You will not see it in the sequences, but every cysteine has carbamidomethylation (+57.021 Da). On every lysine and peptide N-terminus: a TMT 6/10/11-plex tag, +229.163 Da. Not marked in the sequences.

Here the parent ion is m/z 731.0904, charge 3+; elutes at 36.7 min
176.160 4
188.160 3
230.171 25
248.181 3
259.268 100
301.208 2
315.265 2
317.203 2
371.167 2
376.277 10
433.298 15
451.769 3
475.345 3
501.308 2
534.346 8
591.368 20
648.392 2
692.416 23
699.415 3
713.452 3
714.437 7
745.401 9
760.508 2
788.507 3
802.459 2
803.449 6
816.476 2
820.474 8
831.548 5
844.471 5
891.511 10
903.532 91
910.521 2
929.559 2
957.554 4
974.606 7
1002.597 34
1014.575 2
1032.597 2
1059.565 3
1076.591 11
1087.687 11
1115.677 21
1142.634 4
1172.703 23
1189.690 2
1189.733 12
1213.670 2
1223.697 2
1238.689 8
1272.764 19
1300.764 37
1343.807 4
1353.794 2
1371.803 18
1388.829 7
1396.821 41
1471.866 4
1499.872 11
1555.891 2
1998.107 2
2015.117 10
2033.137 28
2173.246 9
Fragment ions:
376.277 y1 +K
433.298 y2 +G
534.346 y3 +T
591.368 y4 +G
692.416 y5 +T
820.474 y6 +Q
891.511 y7 +A
1076.591 y9 +GQ
317.203 b1 +S
788.507 b3 +NK
903.532 b4 +D
1002.597 b5 +V
1115.677 b6 +I
1172.703 b7 +G
1300.764 b8 +Q
1371.803 b9 +A
1499.872 b10 +Q
802.459 y6-H2O
803.449 y6-NH3
1059.565 y9-NH3
1353.794 b9-H2O
760.508 a3
974.606 a5
1087.687 a6
1272.764 a8
1343.807 a9
1471.866 a10
230.171 intact tag
Ranking:
* SNKDVIGQAQTGTGK, probability 99%
Formula: C85[13C]12H166N23[15N]3O30
Matched intensity: 59%
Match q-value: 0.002
Source protein: DEAD-box ATP-dependent RNA helicase CshA (cshA, P96614)
Position in protein: 39-53
Taxon: Bacillus subtilis
Observed mass: 2190.249 Da
Termini: one end was not made by the enzyme
Stretches of unproven order: N2-K3

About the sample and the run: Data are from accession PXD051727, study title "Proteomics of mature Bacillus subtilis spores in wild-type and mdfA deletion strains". The sample is from Bacillus subtilis PY79. Experimental condition: strain: PY79; material: mature spores; extract: high pH reversed-phase peptide fraction; fraction: 5. Digestion protease: trypsin. Spectra were acquired on Orbitrap Fusion.